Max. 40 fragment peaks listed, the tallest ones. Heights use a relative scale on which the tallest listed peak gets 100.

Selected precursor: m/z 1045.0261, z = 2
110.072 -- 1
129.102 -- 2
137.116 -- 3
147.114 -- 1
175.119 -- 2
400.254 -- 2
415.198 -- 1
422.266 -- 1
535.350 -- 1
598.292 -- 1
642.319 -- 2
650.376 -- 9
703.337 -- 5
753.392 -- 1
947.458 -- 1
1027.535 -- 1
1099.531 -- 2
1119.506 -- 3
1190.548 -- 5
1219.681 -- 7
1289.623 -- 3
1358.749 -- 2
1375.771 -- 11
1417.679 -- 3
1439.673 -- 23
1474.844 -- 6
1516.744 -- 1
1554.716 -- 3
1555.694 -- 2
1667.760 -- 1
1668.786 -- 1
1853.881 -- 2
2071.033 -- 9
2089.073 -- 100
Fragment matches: 415.198 internal-WLD | 422.266 b3 | 535.350 b4 | 642.319 y6 | 650.376 b5 | 1099.531 y10 | 1439.673 y13 | 1554.716 y14 | 1667.760 y15 | 1853.881 y16
Proposed sequence: K(+8)VWLDPNETNEIANANSR(+10)
Confidence in the match: 0.90
Modifications: a heavy SILAC label on K1 and a heavy SILAC label on R18 | Elemental formula: C76[13C]12H139N21[15N]6O31 | Calculated mass: 2088.0355 Da | Precursor error: +1.0 ppm | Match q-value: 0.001 | Observed mass: 2088.038 Da

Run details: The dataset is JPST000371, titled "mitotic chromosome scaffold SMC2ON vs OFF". Species of origin: Gallus gallus. Sample details: material: mitotic chromosome scaffold; silac mix: SMC2 on versus SMC2 off. Enzyme: trypsin. Instrument for these spectra: LTQ Orbitrap Velos.